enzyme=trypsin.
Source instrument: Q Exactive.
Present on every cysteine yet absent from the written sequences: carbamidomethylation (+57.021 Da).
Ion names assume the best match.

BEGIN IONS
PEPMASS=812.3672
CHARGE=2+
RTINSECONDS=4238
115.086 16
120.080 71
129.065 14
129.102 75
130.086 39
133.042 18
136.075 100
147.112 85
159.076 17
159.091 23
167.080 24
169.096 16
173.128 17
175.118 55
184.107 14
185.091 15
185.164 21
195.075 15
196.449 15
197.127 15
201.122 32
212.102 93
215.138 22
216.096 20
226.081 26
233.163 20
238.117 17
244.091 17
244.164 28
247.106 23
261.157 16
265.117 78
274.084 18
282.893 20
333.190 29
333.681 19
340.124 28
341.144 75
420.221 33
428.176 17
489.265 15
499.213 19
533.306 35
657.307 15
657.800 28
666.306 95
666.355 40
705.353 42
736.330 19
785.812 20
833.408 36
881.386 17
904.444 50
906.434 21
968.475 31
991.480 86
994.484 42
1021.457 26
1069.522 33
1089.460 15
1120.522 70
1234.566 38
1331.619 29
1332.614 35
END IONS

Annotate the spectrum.
y1 +K	147.112
y2 +W	333.190
y3 +S	420.221
y4 +L	533.306
y6 +GD	705.353
y7 +Q	833.408
y8 +A	904.444
y9 +S	991.480
y10 +E	1120.522
y11 +N	1234.566
y12 +P	1331.619
y12 2+	666.306
y1-H2O	129.102
y1-NH3	130.086
y12-H2O 2+	657.307
y12-NH3 2+	657.800
a2	265.117
SA internal	159.076
LS-CO internal	173.128
PN-CO internal	184.107
LS internal	201.122
PN internal	212.102
NE-CO internal	216.096
NE-H2O internal	226.081
NE internal	244.091
PNE internal	341.144
PNES internal	428.176
PNESA internal	499.213
imm(Y)	136.075
imm(W)	159.091
y12 M+1	1332.614

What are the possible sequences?
EYPNESAQGDLSWK
Reliability: almost certain, 99%

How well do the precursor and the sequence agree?
Theoretical m/z = 812.3679, thus error = -0.9 ppm.

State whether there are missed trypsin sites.
Missed sites: 0.

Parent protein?
Probable cytosolic iron-sulfur protein assembly protein CIAO1 (CIAO1, A0A671XZ00), residues 223 to 236.

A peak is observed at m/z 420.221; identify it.
m/z 420.221 represents y3, namely the last 3 residues (SWK), charge 1+.